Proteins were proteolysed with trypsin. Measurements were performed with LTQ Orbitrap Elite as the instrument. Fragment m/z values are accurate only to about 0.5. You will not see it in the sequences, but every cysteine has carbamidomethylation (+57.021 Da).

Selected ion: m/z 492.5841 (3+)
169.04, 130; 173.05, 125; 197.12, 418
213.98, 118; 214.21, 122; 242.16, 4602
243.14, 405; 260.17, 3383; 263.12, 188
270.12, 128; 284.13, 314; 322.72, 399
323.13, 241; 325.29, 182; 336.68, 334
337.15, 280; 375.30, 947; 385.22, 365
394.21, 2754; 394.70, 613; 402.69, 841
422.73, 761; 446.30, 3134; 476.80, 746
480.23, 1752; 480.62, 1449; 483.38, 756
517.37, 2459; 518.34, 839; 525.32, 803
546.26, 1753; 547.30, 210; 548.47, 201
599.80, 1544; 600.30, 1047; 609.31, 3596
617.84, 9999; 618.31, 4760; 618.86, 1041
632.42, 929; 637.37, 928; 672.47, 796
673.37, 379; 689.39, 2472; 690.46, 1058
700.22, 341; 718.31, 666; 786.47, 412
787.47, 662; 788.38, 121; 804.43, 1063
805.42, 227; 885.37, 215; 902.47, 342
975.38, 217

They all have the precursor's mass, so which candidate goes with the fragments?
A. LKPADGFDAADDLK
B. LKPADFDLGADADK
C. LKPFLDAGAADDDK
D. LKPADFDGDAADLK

D: LKPADFDGDAADLK. Matched b and y ions stand at 8 for A, 12 for B, 3 for C and 18 for D.

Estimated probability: 0.99
Peaks accounted for:
- y(12)^2, 617.84
- b(2), 242.16
- y(2), 260.17
- y(4), 446.30
- y(7), 689.39
- y(5), 517.37
- b(9)^2, 480.23
- b(12)-H2O^2, 599.80
- y(8), 804.43
- y(7) iso1, 690.46
- y(3), 375.30
- y(6), 632.42
- y(8)^2, 402.69
- y(5) iso1, 518.34
- b(5), 525.32
- b(6), 672.47
- b(8)^2, 422.73
- b(7), 787.47
- y(8)-H2O, 786.47
- b(6) iso1, 673.37
- b(7)-H2O^2, 385.22
- y(8) iso1, 805.42
- a(2), 214.21
- b(7) iso1, 788.38